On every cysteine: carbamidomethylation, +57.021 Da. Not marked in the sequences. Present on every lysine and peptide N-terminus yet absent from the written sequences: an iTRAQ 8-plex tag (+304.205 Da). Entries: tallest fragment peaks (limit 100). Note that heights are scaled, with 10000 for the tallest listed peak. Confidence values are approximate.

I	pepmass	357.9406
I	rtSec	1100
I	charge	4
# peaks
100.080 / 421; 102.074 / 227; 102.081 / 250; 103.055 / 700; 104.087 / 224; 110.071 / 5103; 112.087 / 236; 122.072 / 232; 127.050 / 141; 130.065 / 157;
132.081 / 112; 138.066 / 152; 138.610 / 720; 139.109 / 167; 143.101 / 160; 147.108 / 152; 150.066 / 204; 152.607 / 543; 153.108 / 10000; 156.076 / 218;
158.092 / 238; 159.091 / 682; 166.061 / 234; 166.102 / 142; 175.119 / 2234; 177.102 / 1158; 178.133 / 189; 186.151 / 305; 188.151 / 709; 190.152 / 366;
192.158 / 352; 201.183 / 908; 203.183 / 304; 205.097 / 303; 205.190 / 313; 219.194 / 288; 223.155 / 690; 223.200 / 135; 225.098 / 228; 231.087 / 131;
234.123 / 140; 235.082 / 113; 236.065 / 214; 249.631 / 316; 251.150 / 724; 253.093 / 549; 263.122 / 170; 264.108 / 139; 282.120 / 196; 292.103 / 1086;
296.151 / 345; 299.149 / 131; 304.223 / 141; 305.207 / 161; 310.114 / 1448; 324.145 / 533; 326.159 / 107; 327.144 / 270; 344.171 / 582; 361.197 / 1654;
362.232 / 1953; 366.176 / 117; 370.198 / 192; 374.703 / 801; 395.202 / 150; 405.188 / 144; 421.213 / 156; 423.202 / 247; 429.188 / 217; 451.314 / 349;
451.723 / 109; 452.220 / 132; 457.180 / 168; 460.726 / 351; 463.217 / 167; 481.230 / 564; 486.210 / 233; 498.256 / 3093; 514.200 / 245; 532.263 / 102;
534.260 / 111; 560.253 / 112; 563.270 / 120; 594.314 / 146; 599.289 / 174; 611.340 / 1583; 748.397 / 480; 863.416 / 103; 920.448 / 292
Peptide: GFGDHIHWR - near certain
Modifications: only the fixed ones | Calculated monoisotopic mass: 1427.7365 Da | Backbone bonds with an ion: 8 of 8
Peak annotations: 110.071 [immonium H], 498.256 [y_3], 175.119 [y_1], 362.232 [b_1], 361.197 [y_2], 611.340 [y_4], 310.114 [int. GDH], 374.703 [y_5++], 159.091 [immonium W], 344.171 [y_2-NH3], 481.230 [y_3-NH3], 748.397 [y_5], 460.726 [y_7++], 249.631 [y_3++], 920.448 [y_7], 158.092 [y_1-NH3], 112.087 [immonium R-NH3], 457.180 [int. FGDH], 594.314 [y_4-NH3], 366.176 [int. DHI], 534.260 [y_8++], 451.723 [y_7-H2O++], 863.416 [y_6]

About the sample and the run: The sample was digested using trypsin. For these measurements the instrument was Q Exactive.